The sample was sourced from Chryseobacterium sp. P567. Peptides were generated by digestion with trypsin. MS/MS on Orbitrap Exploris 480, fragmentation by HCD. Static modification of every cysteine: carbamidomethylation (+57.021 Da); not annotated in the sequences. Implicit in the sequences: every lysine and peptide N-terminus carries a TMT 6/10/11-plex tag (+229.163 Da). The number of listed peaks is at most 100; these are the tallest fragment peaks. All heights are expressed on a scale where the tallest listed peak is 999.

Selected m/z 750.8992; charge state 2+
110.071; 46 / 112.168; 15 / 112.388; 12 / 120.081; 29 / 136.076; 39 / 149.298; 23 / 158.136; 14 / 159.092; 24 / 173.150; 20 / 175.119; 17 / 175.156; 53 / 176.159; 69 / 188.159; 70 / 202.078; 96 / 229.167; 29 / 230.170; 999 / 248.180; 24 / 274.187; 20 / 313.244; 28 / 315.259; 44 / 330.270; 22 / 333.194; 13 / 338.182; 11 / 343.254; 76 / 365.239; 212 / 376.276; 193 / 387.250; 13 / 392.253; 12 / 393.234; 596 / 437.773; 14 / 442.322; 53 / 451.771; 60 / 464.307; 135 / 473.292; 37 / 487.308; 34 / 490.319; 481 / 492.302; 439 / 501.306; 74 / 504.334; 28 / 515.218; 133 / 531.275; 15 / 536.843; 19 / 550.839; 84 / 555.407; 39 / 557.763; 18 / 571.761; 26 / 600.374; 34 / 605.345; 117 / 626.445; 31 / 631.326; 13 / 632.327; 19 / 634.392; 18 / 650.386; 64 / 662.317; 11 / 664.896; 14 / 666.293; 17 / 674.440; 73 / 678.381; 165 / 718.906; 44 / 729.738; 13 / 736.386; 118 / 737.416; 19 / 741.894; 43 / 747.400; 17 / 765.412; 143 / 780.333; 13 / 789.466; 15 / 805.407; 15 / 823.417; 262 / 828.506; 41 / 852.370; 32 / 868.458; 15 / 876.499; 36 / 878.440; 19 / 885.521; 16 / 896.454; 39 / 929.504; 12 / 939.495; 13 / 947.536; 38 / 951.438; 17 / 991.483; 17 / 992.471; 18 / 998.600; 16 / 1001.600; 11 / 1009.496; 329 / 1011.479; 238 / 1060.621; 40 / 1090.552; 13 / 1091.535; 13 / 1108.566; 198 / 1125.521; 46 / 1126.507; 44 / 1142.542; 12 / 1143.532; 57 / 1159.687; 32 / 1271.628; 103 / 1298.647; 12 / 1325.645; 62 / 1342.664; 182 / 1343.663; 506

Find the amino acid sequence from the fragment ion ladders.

Neutral precursor mass: 1499.784 Da, from m/z 750.8992 at charge 2+.

The y ladder begins at 19.018 (water plus a proton) and is read from the C-terminus:
y1 376.276: +357.258 = K(+229.16)
y2 490.319: +114.043 = N
y3 605.345: +115.026 = D
y4 736.386: +131.041 = M
y5 823.417: +87.031 = S
y6 1009.496: +186.079 = W
y7 1108.566: +99.070 = V
Gap between the last y ion and the whole peptide (MH+): 392.23 = Y with the terminal +229.16

b series (read from the N-terminus; start 1.007, a proton):
b1 393.234: +392.227 = Y with the terminal +229.16
b2 492.302: +99.068 = V
b3 678.381: +186.079 = W
b4 765.412: +87.031 = S
b5 896.454: +131.042 = M
b6 1011.479: +115.025 = D
b7 1125.521: +114.042 = N
Mass difference, last b ion to MH+ minus H2O: 357.26 = K(+229.16)

The spectrum matches YVWSMDNK, whose calculated mass is 1499.785 Da.

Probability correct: 0.99
Marked peaks:
m/z 136.076: Y immonium
m/z 159.092: W immonium
m/z 230.170: tag ion
m/z 365.239: a1
m/z 376.276: y1
m/z 393.234: b1
m/z 464.307: a2
m/z 473.292: y2-NH3
m/z 490.319: y2
m/z 492.302: b2
m/z 605.345: y3
m/z 650.386: a3
m/z 678.381: b3
m/z 736.386: y4
m/z 737.416: a4
m/z 741.894: parent-H2O^2
m/z 747.400: b4-H2O
m/z 765.412: b4
m/z 805.407: y5-H2O
m/z 823.417: y5
m/z 868.458: a5
m/z 878.440: b5-H2O
m/z 896.454: b5
m/z 991.483: y6-H2O
m/z 992.471: y6-NH3
m/z 1009.496: y6
m/z 1011.479: b6
m/z 1090.552: y7-H2O
m/z 1091.535: y7-NH3
m/z 1108.566: y7
m/z 1125.521: b7